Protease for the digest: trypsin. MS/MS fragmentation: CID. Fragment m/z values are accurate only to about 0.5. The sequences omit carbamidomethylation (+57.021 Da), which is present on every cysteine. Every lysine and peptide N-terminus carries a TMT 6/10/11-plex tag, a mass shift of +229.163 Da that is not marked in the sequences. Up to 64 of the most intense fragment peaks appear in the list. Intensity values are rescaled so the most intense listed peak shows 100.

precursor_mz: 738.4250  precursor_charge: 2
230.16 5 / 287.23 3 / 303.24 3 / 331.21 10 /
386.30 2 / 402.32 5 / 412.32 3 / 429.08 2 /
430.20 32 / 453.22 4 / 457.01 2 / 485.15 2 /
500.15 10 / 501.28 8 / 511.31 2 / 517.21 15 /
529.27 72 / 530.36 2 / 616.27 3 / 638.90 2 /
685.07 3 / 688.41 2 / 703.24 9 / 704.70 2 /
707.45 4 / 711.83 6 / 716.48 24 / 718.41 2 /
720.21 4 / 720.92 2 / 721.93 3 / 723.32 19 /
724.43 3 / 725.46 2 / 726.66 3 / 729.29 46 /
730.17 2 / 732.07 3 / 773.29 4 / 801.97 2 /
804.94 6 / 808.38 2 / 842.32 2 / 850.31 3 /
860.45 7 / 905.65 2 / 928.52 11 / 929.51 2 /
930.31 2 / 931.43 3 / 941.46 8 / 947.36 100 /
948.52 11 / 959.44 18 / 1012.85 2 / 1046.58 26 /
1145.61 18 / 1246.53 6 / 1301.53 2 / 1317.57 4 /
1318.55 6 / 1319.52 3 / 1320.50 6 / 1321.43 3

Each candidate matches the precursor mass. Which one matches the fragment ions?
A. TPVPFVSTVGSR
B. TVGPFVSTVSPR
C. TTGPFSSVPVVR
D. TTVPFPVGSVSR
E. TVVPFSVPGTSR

E, which is TVVPFSVPGTSR. Count the b and y ions that match: 4 for A, 5 for B, 3 for C, 3 for D and 14 for E.

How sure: very strong, 99%
Identified fragments: y5 = 517.21; y6 = 616.27; y7 = 703.24; y8 = 850.31; y9 = 947.36; y10 = 1046.58; y11 = 1145.61; b1 = 331.21; b2 = 430.20; b3 = 529.27; b5 = 773.29; b6 = 860.45; b7 = 959.44; b11 = 1301.53; y5-NH3 = 500.15; b2-H2O = 412.32; b3-H2O = 511.31; b7-H2O = 941.46; a1 = 303.24; a2 = 402.32; precursor-H2O²⁺ = 729.29; b3 iso1 = 530.36; y9 iso1 = 948.52